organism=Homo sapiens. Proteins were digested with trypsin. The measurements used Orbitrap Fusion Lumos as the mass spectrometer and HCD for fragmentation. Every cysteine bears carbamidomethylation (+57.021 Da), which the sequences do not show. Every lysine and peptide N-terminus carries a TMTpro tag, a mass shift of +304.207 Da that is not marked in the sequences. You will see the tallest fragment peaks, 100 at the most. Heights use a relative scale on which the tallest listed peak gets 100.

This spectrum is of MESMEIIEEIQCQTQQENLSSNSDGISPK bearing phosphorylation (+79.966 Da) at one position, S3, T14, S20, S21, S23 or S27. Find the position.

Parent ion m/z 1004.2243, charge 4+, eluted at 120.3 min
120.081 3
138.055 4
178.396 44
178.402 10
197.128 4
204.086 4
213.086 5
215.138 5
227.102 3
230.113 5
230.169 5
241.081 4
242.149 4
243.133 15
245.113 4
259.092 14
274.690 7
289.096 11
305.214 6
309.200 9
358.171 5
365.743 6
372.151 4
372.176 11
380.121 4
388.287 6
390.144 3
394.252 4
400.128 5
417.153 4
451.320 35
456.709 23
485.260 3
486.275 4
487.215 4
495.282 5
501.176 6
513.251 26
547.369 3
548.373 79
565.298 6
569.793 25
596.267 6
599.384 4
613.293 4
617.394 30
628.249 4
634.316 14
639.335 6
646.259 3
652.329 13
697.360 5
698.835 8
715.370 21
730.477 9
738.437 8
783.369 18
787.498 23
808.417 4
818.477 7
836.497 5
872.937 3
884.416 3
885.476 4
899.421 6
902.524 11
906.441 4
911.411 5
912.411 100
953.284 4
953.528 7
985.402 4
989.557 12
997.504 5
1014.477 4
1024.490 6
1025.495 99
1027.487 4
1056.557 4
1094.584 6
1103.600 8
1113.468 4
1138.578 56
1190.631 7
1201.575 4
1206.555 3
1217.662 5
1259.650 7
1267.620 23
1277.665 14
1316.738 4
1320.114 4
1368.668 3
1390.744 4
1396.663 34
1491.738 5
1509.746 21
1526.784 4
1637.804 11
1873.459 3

With the modification on S27 there is a fit to y3 at 715.370 and y5 at 885.476; with it on S23 there is not. The signal assigned to y3 at 715.370, y5 at 885.476 and y8 at 1201.575 is compatible with S27 and not with S21. Modification at S27 explains y3 at 715.370, y5 at 885.476 and y8 at 1201.575; modification at S20 does not. The answer is S27, corresponding to MESMEIIEEIQCQTQQENLSSNSDGIS[+79.9663]PK.

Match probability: 0.99
Peak assignments: [(215.138, "internal EI-28"), (230.113, "internal QT"), (241.081, "internal EE-18"), (242.149, "internal IQ"), (243.133, "internal EI"), (259.092, "internal EE"), (274.690, "y2^2"), (289.096, "internal QC"), (305.214, "cleaved tag"), (309.200, "y3-98^2"), (358.171, "internal QTQ"), (365.743, "y4-98^2"), (372.151, "internal QEN"), (372.176, "internal IEE"), (390.144, "internal CQT"), (394.252, "y5-98^2"), (417.153, "internal QCQ"), (451.320, "y1"), (485.260, "internal EIIE"), (487.215, "internal TQQE"), (495.282, "y7-98^2"), (548.373, "y2"), (565.298, "b2"), (617.394, "y3-98"), (634.316, "b3-18"), (639.335, "y10-98^2"), (652.329, "b3"), (697.360, "y3-18"), (715.370, "y3"), (730.477, "y4-98"), (783.369, "b4"), (787.498, "y5-98"), (884.416, "a5"), (885.476, "y5"), (902.524, "y6-98"), (912.411, "b5"), (989.557, "y7-98"), (997.504, "a6"), (1025.495, "b6"), (1103.600, "y8-98"), (1138.578, "b7"), (1190.631, "y9-98"), (1201.575, "y8"), (1267.620, "b8"), (1277.665, "y10-98"), (1368.668, "a9"), (1390.744, "y11-98"), (1396.663, "b9"), (1491.738, "b10-18"), (1509.746, "b10"), (1637.804, "b11")]